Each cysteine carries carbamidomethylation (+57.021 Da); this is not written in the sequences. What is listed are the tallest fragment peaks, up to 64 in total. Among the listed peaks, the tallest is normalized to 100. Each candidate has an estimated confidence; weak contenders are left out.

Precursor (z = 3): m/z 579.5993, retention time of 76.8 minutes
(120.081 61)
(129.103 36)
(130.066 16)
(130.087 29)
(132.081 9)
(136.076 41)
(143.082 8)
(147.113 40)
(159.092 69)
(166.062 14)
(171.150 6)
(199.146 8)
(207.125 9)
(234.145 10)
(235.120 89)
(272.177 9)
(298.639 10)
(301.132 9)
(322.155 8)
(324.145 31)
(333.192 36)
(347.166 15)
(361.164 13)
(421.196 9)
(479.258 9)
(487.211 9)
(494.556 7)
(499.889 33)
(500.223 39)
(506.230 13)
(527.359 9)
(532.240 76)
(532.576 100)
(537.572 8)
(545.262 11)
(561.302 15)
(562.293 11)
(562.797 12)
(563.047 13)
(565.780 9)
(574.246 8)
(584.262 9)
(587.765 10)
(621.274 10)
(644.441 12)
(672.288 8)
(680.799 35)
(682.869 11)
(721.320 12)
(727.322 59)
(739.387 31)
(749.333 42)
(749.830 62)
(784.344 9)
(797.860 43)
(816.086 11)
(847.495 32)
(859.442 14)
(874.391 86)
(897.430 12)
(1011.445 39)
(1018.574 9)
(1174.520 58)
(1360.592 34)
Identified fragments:
532.58,y11 3+ isotope
235.12,int. PH
874.39,y6
532.24,y11 3+
159.09,imm W
749.83,y10 2+ isotope
120.08,imm F
727.32,y5
1174.52,y8
797.86,y11 2+
749.33,y10 2+
136.08,imm Y
147.11,y1
500.22,y10 3+ isotope
1011.45,y7
129.10,y1-H2O
333.19,y2
680.80,y9 2+
1360.59,y9
499.89,y10 3+
324.15,int. HW
130.09,y1-NH3
506.23,y7 2+
721.32,int. PHWYH
545.26,b4-H2O
587.77,y8 2+
207.13,int. PH-CO
487.21,int. HWY
584.26,int. PHWY
421.20,int. PHW
301.13,int. YH
672.29,y9-NH3 2+
143.08,b1
ID: (+43.01)-VPHWYHFSCFWK, probability 99%
Mods: carbamylation on the N-terminus
Theoretical neutral mass: 1735.7718 Da
Bonds covered: 9 of 11
Organism: Homo sapiens
Residues the ladder does not order: S8-F10

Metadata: Species of origin: Homo sapiens. Conditions of this sample: strain: U2OS; treatment: hydroxyurea; time: 2 h; extract: His10-SUMO-2 conjugate purification (denaturing). Cleavage enzyme: trypsin. Precursors were fragmented using HCD.